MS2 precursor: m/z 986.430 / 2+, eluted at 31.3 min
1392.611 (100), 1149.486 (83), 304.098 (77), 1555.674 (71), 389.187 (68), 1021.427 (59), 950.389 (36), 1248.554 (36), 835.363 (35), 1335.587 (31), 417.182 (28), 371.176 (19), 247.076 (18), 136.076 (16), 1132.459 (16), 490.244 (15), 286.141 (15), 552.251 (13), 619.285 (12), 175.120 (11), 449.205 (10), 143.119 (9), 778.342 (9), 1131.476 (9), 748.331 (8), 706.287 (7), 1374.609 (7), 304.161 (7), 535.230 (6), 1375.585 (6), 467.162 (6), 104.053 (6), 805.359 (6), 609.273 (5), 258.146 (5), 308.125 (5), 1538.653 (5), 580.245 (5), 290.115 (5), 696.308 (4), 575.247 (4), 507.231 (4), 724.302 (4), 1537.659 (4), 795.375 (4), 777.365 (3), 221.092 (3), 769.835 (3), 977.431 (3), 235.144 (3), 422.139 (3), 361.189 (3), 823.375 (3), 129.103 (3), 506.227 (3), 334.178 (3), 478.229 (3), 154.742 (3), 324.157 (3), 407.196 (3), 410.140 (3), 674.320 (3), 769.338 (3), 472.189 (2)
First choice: MDGIYGSVQADSEEWER 0.99
Share of listed intensity explained: 91%
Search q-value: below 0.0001
From protein: Porin (DVU_0799, Q72DY0)
Residues: 269-285
Observed mass: 1970.845 Da
Ion assignments:
- 175.120: y1
- 304.161: y2
- 490.244: y3
- 619.285: y4
- 748.331: y5
- 835.363: y6
- 950.389: y7
- 1021.427: y8
- 1149.486: y9
- 575.247: y9 2+
- 1248.554: y10
- 1335.587: y11
- 1392.611: y12
- 1555.674: y13
- 778.342: y13 2+
- 247.076: b2
- 304.098: b3
- 417.182: b4
- 580.245: b5
- 724.302: b7
- 823.375: b8
- 1131.476: y9-H2O
- 1132.459: y9-NH3
- 1374.609: y12-H2O
- 1375.585: y12-NH3
- 1537.659: y13-H2O
- 1538.653: y13-NH3
- 769.338: y13-H2O 2+
- 706.287: b7-H2O
- 805.359: b8-H2O
- 389.187: a4
- 552.251: a5
- 696.308: a7
- 795.375: a8
- 977.431: parent-H2O 2+
- 221.092: int. YG
- 286.141: int. DGI
- 290.115: int. YGS-H2O
- 308.125: int. YGS
- 334.178: int. GIY
- 407.196: int. YGSV
- 449.205: int. DGIY
- 104.053: M immonium
- 136.076: Y immonium
- 769.835: y13-H2O 2+ iso1

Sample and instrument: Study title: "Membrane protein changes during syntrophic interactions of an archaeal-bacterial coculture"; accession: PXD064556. Organisms in this study: Nitratidesulfovibrio vulgaris str. Hildenborough and Methanococcus maripaludis S2. The sample: material: whole cells; medium: CCMA medium, anaerobic, 37 °C; time: stationary phase. Proteolysis: trypsin. Fragmentation by HCD; spectra measured on Orbitrap Exploris 480.